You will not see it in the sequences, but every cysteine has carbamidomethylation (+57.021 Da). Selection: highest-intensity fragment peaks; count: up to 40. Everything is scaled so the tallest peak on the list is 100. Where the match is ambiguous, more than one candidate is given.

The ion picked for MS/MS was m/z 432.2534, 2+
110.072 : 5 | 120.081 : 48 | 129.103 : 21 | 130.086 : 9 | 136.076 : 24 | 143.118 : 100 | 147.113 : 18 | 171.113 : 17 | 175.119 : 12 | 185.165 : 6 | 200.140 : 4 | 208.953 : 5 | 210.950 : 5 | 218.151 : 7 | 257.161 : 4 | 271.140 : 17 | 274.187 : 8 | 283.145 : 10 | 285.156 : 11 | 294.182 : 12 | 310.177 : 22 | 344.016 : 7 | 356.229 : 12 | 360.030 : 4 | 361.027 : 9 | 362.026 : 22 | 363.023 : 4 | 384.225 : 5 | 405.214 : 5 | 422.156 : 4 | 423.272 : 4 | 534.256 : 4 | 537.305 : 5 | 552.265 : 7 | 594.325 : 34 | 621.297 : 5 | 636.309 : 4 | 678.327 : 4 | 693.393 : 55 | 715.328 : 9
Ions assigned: y1+ 147.113 | y2+ 310.177 | y4+ 537.305 | y5+ 594.325 | y6+ 693.393 | b2+ 171.113 | y1-H2O+ 129.103 | y1-NH3+ 130.086 | a2+ 143.118 | internal VGN 271.140 | internal GNI 285.156 | internal IVGN 384.225 | immonium Y 136.076
Plausible peptides:
1. GIVGNIYK	very high
Calculated monoisotopic mass: 862.4913 Da
Mass error: +1.1 ppm
Share of listed intensity explained: 60%
Protein's organism: Vibrio cholerae

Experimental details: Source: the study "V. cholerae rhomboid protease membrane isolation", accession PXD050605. Organism: Vibrio cholerae O1 biovar El Tor str. N16961. Sample details: strain: N16961; material: membrane fraction; fraction: gel band 10. Proteins were subjected to digestion with trypsin. MS/MS acquired on Orbitrap Fusion Lumos.